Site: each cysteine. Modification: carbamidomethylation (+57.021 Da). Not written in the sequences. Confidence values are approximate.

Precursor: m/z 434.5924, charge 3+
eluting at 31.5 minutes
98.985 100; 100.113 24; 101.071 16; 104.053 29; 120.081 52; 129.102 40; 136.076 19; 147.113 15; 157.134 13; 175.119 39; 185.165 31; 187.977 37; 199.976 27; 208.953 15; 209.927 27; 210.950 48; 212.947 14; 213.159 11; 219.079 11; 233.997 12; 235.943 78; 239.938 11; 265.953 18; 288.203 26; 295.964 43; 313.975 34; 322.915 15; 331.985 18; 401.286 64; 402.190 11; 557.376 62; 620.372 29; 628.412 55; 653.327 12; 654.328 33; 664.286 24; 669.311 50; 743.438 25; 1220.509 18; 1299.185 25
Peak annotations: 175.119 [y1], 288.203 [y2], 401.286 [y3], 557.376 [y5], 628.412 [y6], 104.053 [imm. M]
Peptide call: IDKSVMAGVIIR - strong
Mods: none | Chemical formula: C57H104N16O16S | Mass error: +1.3 ppm | Explained intensity: 22% | Measured neutral mass: 1300.755 Da | Order not shown by the fragments: I1-M6, G8-V9

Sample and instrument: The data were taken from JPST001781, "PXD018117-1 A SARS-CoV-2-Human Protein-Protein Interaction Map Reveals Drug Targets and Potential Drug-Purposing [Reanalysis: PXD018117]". The protease here was trypsin. What were the spectra measured on? Q Exactive Plus.